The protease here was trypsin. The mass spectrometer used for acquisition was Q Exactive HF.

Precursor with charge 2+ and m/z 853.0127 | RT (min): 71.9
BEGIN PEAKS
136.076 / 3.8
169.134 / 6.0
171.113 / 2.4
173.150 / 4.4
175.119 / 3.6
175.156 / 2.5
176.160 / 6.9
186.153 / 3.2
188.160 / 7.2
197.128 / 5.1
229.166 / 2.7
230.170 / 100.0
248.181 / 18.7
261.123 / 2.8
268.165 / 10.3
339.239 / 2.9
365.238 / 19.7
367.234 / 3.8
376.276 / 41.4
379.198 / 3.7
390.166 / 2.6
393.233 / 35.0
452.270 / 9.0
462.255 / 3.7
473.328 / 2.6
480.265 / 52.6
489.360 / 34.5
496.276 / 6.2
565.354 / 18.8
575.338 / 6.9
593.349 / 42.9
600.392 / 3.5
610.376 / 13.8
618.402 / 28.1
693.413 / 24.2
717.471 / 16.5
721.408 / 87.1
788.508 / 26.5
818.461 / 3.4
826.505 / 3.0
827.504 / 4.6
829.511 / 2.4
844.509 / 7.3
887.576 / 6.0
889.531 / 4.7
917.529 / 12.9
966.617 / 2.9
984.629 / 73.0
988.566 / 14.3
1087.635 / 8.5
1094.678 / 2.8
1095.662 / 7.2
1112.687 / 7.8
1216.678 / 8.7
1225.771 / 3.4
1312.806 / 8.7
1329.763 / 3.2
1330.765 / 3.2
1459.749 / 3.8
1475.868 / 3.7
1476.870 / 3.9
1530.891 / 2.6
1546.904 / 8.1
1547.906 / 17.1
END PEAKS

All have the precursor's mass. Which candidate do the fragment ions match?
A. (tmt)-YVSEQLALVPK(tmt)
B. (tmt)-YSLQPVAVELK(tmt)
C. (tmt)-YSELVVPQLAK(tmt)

(tmt)-YSLQPVAVELK(tmt), labeled B.

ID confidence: near certain
Annotated peaks:
imm. Y	136.076
internal PV-CO	169.134
internal VA	171.113
internal PV	197.128
cleaved tag	230.170
internal PVA	268.165
a1	365.238
internal PVAV	367.234
y1	376.276
b1	393.233
a2	452.270
b2-H2O	462.255
b2	480.265
y2	489.360
internal PVAVE	496.276
a3	565.354
b3-H2O	575.338
b3	593.349
y3-H2O	600.392
y3	618.402
a4	693.413
y4	717.471
b4	721.408
y5	788.508
b5	818.461
parent-NH3 2+	844.509
y6	887.576
a6	889.531
b6	917.529
y7-H2O	966.617
y7	984.629
b7	988.566
b8	1087.635
y8-H2O	1094.678
y8-NH3	1095.662
y8	1112.687
b9	1216.678
y9	1225.771
y10	1312.806
b10	1329.763
b10 iso1	1330.765